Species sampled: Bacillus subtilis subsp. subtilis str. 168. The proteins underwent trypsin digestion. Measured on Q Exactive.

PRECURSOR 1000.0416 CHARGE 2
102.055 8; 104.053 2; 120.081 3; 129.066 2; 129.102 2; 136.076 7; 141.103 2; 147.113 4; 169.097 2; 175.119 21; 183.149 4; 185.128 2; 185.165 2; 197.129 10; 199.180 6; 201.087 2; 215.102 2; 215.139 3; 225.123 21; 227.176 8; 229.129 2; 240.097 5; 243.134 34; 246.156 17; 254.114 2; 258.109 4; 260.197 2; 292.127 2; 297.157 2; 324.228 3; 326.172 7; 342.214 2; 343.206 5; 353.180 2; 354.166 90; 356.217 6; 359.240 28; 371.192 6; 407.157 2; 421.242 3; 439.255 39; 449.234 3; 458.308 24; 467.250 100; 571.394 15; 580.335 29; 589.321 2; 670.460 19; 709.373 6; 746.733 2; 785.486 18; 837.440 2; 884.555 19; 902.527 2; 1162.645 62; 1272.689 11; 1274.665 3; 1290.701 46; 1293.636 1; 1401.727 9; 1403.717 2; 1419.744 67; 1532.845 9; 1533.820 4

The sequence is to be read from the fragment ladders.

With a charge of 2+, the precursor at m/z 1000.0416 amounts to 1998.069 Da as a neutral molecule.

With water plus a proton (19.018) as the starting point, the y ladder from the C-terminus reads:
y1 175.119: +156.101 = R
y2 246.156: +71.037 = A
y3 359.240: +113.084 = L/I
y4 458.308: +99.068 = V
y5 571.394: +113.086 = L/I
y6 670.460: +99.066 = V
y7 785.486: +115.026 = D
y8 884.555: +99.069 = V
y10 1162.645: +278.090 = possibly D + Y, or F + M, or M + M(+15.99) (order not shown)
y11 1290.701: +128.056 = Q
y12 1419.744: +129.043 = E
Spacing between the final y ion and MH+: 579.33 = residues not identified by this step

b ladder (N-terminus first), start = proton (1.007):
b? 225.123: +224.116 = residues not identified by this step
b? 354.166: +129.043 = E
b? 467.250: +113.084 = L/I
b? 580.335: +113.085 = L/I
b? 709.373: +129.038 = E
b? 837.440: +128.067 = Q

That gives [224.116]ELLEQ[278.090]VDVLVLAR; these steps do not settle the rest. L = Leu or Ile.

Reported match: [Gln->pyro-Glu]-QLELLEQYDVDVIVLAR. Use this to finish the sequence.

- [Gln->pyro-Glu]-QL: calculated 224.116, observed 224.116
- YD: calculated 278.090, observed 278.090
The whole peptide comes to 1998.067 Da, against 1998.069 measured.

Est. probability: 0.99
Assignments: imm(E) 102.06, imm(Y) 136.08, y1 175.12, internal LA 185.13, a2 197.13, internal LL-CO 199.18, internal DV 215.10, internal LE-CO 215.14, b2 225.12, internal LL 227.18, y2-NH3 229.13, internal EQ-H2O 240.10, internal LE 243.13, y2 246.16, internal EQ 258.11, internal QY 292.13, a3 326.17, y3-NH3 342.21, internal LEQ-H2O 353.18, b3 354.17, internal LEL 356.22, y3 359.24, internal LEQ 371.19, internal QYD 407.16, a4 439.26, b4-H2O 449.23, y4 458.31, b4 467.25, y5 571.39, b5 580.34, y6 670.46, b6 709.37, y7 785.49, b7 837.44, y8 884.56, y10 1162.65, y11-H2O 1272.69, y11 1290.70, y12-H2O 1401.73, y12 1419.74